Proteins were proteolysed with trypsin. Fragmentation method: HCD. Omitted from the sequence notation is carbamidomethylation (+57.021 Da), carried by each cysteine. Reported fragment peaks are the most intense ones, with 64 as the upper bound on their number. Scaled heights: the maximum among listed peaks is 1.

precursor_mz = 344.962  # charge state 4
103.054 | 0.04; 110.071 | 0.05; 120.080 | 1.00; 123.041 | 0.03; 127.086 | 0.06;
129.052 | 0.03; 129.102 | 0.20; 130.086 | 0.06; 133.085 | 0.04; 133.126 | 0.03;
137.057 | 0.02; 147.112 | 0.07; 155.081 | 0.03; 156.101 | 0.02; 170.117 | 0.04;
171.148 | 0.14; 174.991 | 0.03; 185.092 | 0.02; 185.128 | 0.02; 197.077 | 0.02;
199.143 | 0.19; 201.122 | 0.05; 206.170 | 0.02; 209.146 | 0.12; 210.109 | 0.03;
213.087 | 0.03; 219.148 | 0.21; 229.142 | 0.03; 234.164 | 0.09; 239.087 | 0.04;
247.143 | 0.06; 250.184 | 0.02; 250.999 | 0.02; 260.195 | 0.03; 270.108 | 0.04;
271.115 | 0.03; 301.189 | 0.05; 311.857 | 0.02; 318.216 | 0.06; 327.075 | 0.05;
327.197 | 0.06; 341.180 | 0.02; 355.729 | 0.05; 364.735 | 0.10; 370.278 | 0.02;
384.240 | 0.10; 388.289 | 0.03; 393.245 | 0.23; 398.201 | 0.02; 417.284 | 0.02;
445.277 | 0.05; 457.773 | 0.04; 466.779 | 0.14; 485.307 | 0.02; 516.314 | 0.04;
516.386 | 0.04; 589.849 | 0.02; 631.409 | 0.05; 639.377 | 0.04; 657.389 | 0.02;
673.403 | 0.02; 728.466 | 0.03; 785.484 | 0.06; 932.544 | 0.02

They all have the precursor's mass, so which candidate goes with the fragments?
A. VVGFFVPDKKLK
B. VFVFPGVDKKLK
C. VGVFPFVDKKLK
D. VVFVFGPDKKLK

D
b and y ions with a match: 10 for A, 8 for B, 6 for C and 16 for D.

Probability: 99%
Interpreted peaks: immonium F (120.080), int(GP-CO) (127.086), y1-H2O (129.102), y1-NH3 (130.086), y1 (147.112), int(GP) (155.081), a2 (171.148), int(PD-CO) (185.092), b2 (199.143), int(PD) (213.087), int(VF-CO) (219.148), int(VF) (247.143), y4-NH3++ (250.184), y2 (260.195), int(GPD) (270.108), a3 (318.216), int(PDK) (341.180), y6-H2O++ (355.729), y6++ (364.735), y3-H2O (370.278), y7-H2O++ (384.240), y3 (388.289), y7++ (393.245), int(GPDK) (398.201), a4 (417.284), b4 (445.277), y8-H2O++ (457.773), y8++ (466.779), int(DKKL) (485.307), y9++ (516.314), y4 (516.386), y10++ (589.849), y5 (631.409), y11++ (639.377), y6 (728.466), y7 (785.484), y8 (932.544)